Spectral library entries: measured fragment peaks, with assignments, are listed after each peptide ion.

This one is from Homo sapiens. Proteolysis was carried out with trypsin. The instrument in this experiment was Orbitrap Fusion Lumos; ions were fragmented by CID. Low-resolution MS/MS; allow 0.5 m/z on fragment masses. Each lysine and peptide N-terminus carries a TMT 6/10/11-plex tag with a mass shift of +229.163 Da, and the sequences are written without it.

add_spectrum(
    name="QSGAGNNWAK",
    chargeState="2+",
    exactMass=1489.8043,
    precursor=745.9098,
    msms=[(1336.5, 49), (1335.5, 30), (1334.4, 150), (1333.4, 394), (1332.4, 338), (1317.6, 35), (1316.3, 61), (1315.4, 56), (1262.3, 54), (1261.3, 69), (1244.3, 34), (1134.3, 137, "y9+i"), (1133.3, 320, "y9"), (1116.3, 92, "b9+i"), (1115.3, 152, "b9"), (1098.3, 20, "b9-17"), (1047.3, 44, "y8+i"), (1046.3, 147, "y8"), (1045.3, 39, "b8+i"), (1044.3, 128, "b8"), (1016.3, 51, "a8"), (989.3, 55, "y7"), (919.4, 48, "y6+i"), (918.3, 140, "y6"), (861.2, 49, "y5"), (859.3, 36, "b7+i"), (858.2, 130, "b7"), (844.2, 21, "y5-17"), (738.7, 17), (737.3, 999), (731.3, 45), (730.3, 59, "y4-17"), (728.4, 224), (725.9, 25), (725.1, 19), (723.8, 76), (722.8, 22), (721.9, 20), (716.3, 22, "a6"), (714.4, 29), (713.0, 75), (702.2, 25), (667.1, 71), (659.1, 19), (647.3, 22), (633.4, 151, "y3"), (631.3, 21, "b5+i"), (630.2, 55, "b5"), (574.1, 25, "b4+i"), (573.1, 128, "b4"), (545.2, 42, "a4"), (529.4, 26), (502.1, 75, "b3"), (448.1, 29, "y2+i"), (447.1, 152, "y2"), (445.1, 77, "b2"), (417.1, 29, "a2"), (377.2, 19, "y1+i"), (376.2, 200, "y1"), (375.4, 17), (359.1, 27), (358.1, 181, "b1"), (330.2, 85, "a1"), (230.3, 97)]
)
Confidence: 99%

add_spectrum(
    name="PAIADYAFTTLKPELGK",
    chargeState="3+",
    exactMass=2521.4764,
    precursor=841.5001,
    msms=[(1375.5, 52), (1184.3, 263), (1183.4, 506), (1182.8, 324), (1174.4, 110), (1165.3, 56), (1162.3, 86), (1147.7, 242), (1130.4, 54, "y6+i"), (1129.5, 77, "y6"), (1117.1, 62), (1079.6, 74), (1074.8, 52), (1046.1, 99), (1007.4, 91), (1006.6, 209, "y14^2"), (990.0, 85), (971.2, 89, "y13^2"), (953.0, 51), (933.8, 55), (932.5, 60), (931.4, 70, "b7"), (914.3, 179), (913.5, 189, "y12^2 or b7-18"), (876.4, 999, "b12^2"), (867.3, 65), (862.7, 119), (833.2, 57), (832.5, 144, "y11^2 or a6"), (830.0, 74), (829.3, 125), (828.4, 109), (827.3, 74), (825.3, 76), (824.1, 135), (822.4, 68), (821.0, 88), (819.7, 457), (815.4, 89), (814.3, 48), (810.4, 143), (809.3, 50), (796.9, 120, "y10^2"), (789.0, 73), (777.7, 61), (774.3, 78), (773.3, 349, "y5+i"), (772.4, 626, "y5"), (771.0, 49), (741.8, 52), (730.4, 53), (723.1, 98, "y9^2"), (698.1, 77), (697.2, 264, "b5 or b11^2"), (672.6, 111, "y8^2"), (622.0, 74, "y7^2"), (567.0, 54), (565.7, 217), (547.2, 64), (546.1, 87, "y3"), (511.1, 87, "b3"), (474.0, 77), (473.1, 50), (433.2, 94, "y2")]
)
Confidence: 99%

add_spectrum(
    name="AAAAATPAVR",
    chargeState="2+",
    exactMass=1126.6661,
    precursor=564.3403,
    msms=[(970.6, 999), (969.3, 843), (954.5, 71, "b9+i"), (953.4, 300, "b9"), (952.3, 67), (925.5, 60, "a9"), (899.3, 83), (898.3, 250), (854.3, 239, "b8"), (828.5, 115, "y9+i"), (827.3, 523, "y9"), (800.3, 113), (768.7, 71), (767.8, 97), (766.9, 74), (756.4, 485, "y8"), (723.0, 105), (700.2, 183), (687.1, 139, "b6+i"), (686.2, 801, "b6"), (685.2, 351, "y7"), (670.9, 63), (669.6, 151), (668.2, 166, "b6-18 or y7-17"), (642.1, 107), (624.6, 91), (617.0, 96), (614.2, 238, "y6"), (586.1, 87, "b5+i"), (585.1, 308, "b5"), (558.3, 104), (557.0, 69), (555.9, 279), (555.0, 730, "precursor-18^2"), (552.7, 72), (551.6, 91), (548.3, 81), (546.9, 119), (545.9, 103), (543.3, 188), (542.2, 944), (535.8, 75), (533.2, 75), (532.2, 119), (528.4, 96), (515.3, 60, "b4+i"), (514.2, 383, "b4"), (485.8, 108), (479.5, 224), (477.1, 63), (464.1, 80), (443.1, 345, "b3"), (442.1, 126, "y4"), (425.1, 253, "b3-18 or y4-17"), (418.5, 74), (383.3, 148), (372.1, 411, "b2"), (344.1, 129, "a2"), (334.7, 125), (301.2, 355, "b1"), (273.2, 85), (248.2, 64), (230.3, 338), (175.0, 99, "y1")]
)
Confidence: 99%

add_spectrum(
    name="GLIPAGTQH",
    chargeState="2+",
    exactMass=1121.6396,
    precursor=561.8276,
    msms=[(968.5, 231, "b8+i"), (967.4, 685, "b8"), (949.4, 75, "b8-18"), (886.6, 105), (840.5, 57, "b7+i"), (839.4, 193, "b7"), (821.3, 37, "b7-18"), (798.3, 65), (797.3, 139), (793.8, 100), (793.2, 56), (765.0, 129), (738.4, 97, "b6"), (729.5, 168), (682.2, 37, "b5+i"), (681.2, 135, "b5"), (675.3, 43), (673.0, 445), (660.2, 44), (654.8, 41), (637.9, 98), (637.2, 62), (611.2, 54, "y6+i"), (610.1, 318, "y6"), (590.0, 80), (580.9, 122), (576.2, 131), (555.7, 90), (554.4, 88), (552.9, 999, "precursor-18^2"), (550.1, 41), (545.3, 104), (544.0, 331), (540.3, 201), (539.1, 65), (538.4, 38), (530.8, 149), (529.5, 131), (523.2, 37), (514.2, 132, "y5+i"), (513.1, 669, "y5"), (512.1, 101), (510.4, 71), (505.2, 198), (503.2, 39), (485.2, 37, "a3"), (475.3, 95), (455.1, 40), (447.1, 114), (443.8, 266), (442.0, 81, "y4"), (419.8, 84), (411.2, 50), (410.2, 49), (400.1, 69, "b2"), (376.2, 130), (339.1, 50), (311.1, 73), (309.0, 35), (267.1, 62), (249.2, 38), (248.3, 44), (230.3, 36), (226.3, 67)]
)
Confidence: 98%